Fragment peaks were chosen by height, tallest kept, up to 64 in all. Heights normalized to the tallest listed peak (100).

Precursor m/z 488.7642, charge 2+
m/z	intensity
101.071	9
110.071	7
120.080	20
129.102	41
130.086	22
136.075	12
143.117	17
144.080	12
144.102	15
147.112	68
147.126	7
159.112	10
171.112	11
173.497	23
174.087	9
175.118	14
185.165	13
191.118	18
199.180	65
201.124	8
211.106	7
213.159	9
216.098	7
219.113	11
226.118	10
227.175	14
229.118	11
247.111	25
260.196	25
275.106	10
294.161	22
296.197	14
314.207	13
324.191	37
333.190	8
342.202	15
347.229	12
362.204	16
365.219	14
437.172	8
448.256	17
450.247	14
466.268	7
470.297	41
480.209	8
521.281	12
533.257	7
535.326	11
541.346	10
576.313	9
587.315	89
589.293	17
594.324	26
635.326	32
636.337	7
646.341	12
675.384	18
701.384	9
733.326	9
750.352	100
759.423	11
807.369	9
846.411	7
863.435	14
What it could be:
1. LLDNAFQR (very strong, 99%)
PTMs: none | Molecular formula: C43H69N13O13 | Calculated monoisotopic mass: 975.5138 Da | Error: +0.1 ppm | Intensity explained: 32% | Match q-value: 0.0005
Marked peaks: y6 at 750.352 | a2 at 199.180 | b3-H2O at 324.191 | y5 at 635.326 | Imm-F at 120.080 | b3 at 342.202 | y3 at 450.247 | y7 at 863.435 | b2 at 227.175 | y1 at 175.118 | a3 at 314.207 | y4 at 521.281 | y6-NH3 at 733.326 | Imm-Q at 101.071 | y7-NH3 at 846.411

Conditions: The sample was obtained from Sus scrofa. The sample: material: vocal fold; treatment: decellularized. The peptides result from digestion with trypsin. Instrument | Orbitrap Fusion.